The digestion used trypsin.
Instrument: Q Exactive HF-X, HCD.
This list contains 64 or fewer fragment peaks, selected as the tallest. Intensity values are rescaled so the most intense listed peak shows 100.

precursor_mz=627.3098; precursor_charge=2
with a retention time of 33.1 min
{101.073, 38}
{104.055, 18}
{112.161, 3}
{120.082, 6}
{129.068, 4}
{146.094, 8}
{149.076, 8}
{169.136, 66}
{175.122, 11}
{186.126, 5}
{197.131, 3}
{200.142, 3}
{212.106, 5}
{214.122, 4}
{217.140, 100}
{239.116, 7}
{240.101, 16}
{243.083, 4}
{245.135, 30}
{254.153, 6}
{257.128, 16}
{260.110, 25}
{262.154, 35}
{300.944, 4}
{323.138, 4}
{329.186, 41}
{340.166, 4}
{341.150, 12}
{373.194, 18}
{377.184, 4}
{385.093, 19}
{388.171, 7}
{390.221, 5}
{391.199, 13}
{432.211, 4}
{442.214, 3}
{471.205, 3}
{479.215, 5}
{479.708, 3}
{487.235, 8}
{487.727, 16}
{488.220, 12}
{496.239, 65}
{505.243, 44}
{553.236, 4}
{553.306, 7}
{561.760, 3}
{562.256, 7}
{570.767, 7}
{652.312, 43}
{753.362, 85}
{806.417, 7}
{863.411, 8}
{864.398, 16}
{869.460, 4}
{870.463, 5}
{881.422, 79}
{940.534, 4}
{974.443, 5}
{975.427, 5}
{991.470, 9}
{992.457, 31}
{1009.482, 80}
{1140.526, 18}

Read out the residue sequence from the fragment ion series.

For the precursor at m/z 627.3098 in charge state 2+, the neutral mass is 1252.605 Da.

y series from the C-terminal end, starting value H2O + H+ (19.018):
y1 175.122: +156.104 = R
y2 262.154: +87.032 = S
y3 391.199: +129.045 = E
y4 505.243: +114.044 = N
y5 652.312: +147.069 = F
y6 753.362: +101.050 = T
y7 881.422: +128.060 = Q
y8 1009.482: +128.060 = Q
y9 1140.526: +131.044 = M
Spacing between the final y ion and MH+: 113.09 = L/I

b series from the N-terminal end, starting value H+ (1.007):
b2 245.135: +244.128 = possibly F + P, or L/I + M
b3 373.194: +128.059 = Q
b? 863.411: +490.217 = residues not identified by this step
b? 992.457: +129.046 = E
From the end of the b ladder to the whole peptide (MH+, less water): 243.14 = possibly R + S

Peptide: IMQQTFNESR | calculated mass: 1252.587 Da. The masses do not tell L from I, so that choice is not read from the ladders.

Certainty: 0.99
Explained peaks:
mz,ion
175.122,y1
262.154,y2
391.199,y3
505.243,y4
652.312,y5
753.362,y6
377.184,y6^2
881.422,y7
1009.482,y8
1140.526,y9
570.767,y9^2
245.135,b2
373.194,b3
863.411,b7
992.457,b8
487.235,y4-H2O
488.220,y4-NH3
864.398,y7-NH3
432.211,y7-H2O^2
991.470,y8-H2O
496.239,y8-H2O^2
561.760,y9-H2O^2
562.256,y9-NH3^2
975.427,b8-NH3
217.140,a2
257.128,QQ internal
260.110,MQ internal
388.171,MQQ internal
101.073,immonium Q
104.055,immonium M
120.082,immonium F